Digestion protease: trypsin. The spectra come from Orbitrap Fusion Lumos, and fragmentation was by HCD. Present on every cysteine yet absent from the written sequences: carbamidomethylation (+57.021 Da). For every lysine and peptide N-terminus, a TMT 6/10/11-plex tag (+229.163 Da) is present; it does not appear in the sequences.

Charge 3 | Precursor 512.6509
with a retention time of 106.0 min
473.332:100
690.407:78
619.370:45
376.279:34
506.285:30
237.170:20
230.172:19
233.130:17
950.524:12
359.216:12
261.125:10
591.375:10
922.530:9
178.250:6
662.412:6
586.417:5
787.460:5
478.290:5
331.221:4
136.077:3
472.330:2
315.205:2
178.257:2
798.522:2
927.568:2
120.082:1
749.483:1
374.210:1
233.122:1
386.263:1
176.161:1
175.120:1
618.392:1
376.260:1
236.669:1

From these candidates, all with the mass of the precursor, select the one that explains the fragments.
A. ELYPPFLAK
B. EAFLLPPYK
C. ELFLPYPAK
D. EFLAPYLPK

It is D, EFLAPYLPK. For the b and y ions, the match counts are 2 for A, 3 for B, 3 for C and 11 for D.

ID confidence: very strong
Interpreted peaks: F immonium at 120.08, Y immonium at 136.08, cleaved tag at 230.17, internal PY-28 at 233.13, y(2)(2+) at 237.17, internal PY at 261.13, a(1) at 331.22, b(1) at 359.22, internal PYL at 374.21, y(1) at 376.28, y(2) at 473.33, a(2) at 478.29, b(2) at 506.29, y(3) at 586.42, a(3) at 591.38, b(3) at 619.37, a(4) at 662.41, b(4) at 690.41, y(4) at 749.48, b(5) at 787.46, a(6) at 922.53, b(6) at 950.52